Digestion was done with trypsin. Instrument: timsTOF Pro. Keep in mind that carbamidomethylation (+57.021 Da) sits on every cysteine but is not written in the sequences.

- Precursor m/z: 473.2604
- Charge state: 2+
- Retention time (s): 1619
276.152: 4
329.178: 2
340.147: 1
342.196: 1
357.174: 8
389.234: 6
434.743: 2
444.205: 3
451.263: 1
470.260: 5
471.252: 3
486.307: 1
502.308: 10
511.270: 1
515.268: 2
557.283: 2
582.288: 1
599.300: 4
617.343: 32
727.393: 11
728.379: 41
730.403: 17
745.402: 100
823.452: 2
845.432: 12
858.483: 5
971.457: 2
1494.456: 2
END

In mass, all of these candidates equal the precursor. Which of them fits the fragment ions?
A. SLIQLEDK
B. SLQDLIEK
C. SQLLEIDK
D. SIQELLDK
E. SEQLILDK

B, which is SLQDLIEK.

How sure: 0.99
Peak annotations:
y2: 276.152
b3: 329.178
int DLI: 342.196
int LQD: 357.174
y3: 389.234
b4: 444.205
b5: 557.283
y5: 617.343
y6-18: 727.393
y6-17: 728.379
y6: 745.402
y7: 858.483